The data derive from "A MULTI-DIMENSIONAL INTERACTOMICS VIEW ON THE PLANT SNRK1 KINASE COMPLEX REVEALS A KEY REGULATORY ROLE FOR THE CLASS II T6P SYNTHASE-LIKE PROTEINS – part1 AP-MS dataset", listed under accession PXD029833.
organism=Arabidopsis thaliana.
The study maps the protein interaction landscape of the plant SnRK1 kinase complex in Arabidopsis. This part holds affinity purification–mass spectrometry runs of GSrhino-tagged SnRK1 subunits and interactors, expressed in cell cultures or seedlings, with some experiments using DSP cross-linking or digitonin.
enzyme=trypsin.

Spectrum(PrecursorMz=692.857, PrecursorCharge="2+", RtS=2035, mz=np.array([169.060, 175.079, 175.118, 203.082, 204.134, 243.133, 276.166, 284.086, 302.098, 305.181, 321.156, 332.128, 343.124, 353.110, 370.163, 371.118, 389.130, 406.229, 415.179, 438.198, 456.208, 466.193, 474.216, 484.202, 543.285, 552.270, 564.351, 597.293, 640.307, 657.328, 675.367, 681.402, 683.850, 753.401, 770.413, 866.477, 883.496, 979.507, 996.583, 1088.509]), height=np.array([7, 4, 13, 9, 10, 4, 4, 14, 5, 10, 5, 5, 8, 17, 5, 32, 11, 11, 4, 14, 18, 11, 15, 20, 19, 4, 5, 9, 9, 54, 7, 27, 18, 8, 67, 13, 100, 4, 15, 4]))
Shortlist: {"EGDSILINHTTGK": "high"}
Modifications: none
Elemental formula: C58H97N17O22
Theoretical neutral mass: 1383.6994 Da
Intensity explained: 68%
Bonds covered: 9 of 12
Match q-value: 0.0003
Residues the ladder does not order: E1-D3, G12-K13
Fragment ions: 169.060 -> b2-H2O, 204.134 -> y2, 284.086 -> b3-H2O, 302.098 -> b3, 305.181 -> y3, 371.118 -> b4-H2O, 389.130 -> b4, 406.229 -> y4, 484.202 -> b5-H2O, 543.285 -> y5, 597.293 -> b6-H2O, 640.307 -> y6-NH3, 657.328 -> y6, 683.850 -> p-H2O^2, 770.413 -> y7, 866.477 -> y8-NH3, 883.496 -> y8, 996.583 -> y9